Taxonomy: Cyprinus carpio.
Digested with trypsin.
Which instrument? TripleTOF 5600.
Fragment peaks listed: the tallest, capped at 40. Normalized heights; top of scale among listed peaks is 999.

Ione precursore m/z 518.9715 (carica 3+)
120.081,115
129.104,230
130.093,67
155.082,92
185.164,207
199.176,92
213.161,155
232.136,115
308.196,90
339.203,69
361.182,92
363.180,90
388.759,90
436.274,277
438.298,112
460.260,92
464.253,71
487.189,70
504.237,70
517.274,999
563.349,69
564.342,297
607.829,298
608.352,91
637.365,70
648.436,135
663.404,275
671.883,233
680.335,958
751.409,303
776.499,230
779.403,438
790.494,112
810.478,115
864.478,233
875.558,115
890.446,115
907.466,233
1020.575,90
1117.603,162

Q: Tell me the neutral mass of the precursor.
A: Multiplying (m/z − 1.00728) by 3 gives a neutral mass of 1553.893 Da.

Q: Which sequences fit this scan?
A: LVKPPIQVYGVEGR
ID confidence: 99%
Not ruled out: none found

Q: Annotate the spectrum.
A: 185.164 a2; 213.161 b2; 232.136 y2; 308.196 int. PPI; 339.203 int. PIQ; 361.182 y3; 388.759 b7(2+); 438.298 b8(2+); 460.260 y4; 517.274 y5; 607.829 y11(2+); 648.436 b6; 671.883 y12(2+); 680.335 y6; 776.499 b7; 779.403 y7; 875.558 b8; 890.446 y8-NH3; 907.466 y8; 1117.603 y10

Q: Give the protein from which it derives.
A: ATP synthase peripheral stalk subunit OSCP, mitochondrial (A0A8C2GTR7), residues 24 to 37 (shared; other genes: 3).